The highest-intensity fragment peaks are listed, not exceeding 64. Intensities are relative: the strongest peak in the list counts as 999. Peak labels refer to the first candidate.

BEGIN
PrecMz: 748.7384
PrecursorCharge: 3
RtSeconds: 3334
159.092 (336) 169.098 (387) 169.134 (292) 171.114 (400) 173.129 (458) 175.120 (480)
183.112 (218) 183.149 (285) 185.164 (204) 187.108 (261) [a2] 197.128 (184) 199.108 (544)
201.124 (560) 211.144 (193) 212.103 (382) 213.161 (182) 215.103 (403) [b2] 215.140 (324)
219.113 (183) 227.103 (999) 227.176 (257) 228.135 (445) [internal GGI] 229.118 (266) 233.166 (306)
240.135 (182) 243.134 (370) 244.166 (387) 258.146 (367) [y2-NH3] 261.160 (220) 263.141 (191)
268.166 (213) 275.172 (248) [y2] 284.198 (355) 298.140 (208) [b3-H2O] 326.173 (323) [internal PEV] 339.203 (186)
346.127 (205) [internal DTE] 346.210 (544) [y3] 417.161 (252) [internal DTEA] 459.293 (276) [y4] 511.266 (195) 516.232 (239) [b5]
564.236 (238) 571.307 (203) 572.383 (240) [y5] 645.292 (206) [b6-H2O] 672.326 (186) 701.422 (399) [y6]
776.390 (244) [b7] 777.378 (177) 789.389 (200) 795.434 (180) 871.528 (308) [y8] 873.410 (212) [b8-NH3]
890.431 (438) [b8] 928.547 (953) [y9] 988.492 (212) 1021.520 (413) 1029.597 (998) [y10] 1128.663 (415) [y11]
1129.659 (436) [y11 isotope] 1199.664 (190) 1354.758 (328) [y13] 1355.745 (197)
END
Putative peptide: VDTEAFLNPEVTGGIELLAQK
Estimated confidence: 0.99
Modified residues: none; Chemical formula: C100H162N24O34; Calculated mass: 2243.1685 Da; Share of listed intensity explained: 43%; Bond coverage: 13 of 20; Protein match: V-ATPase subunit E (K9LY64); Order not fixed by the main ion series: V1-D2, T3-A5, F6-L7, P9-E10, G14-I15, Q20-K21

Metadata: Six edible insect species were profiled by nanoflow LC-MS/MS to build homology-based protein databases and detect allergens. The design compares species rather than treatments. Sample details: material: dried whole insect powder. Digestion protease: trypsin. The instrument in this experiment was Q Exactive HF.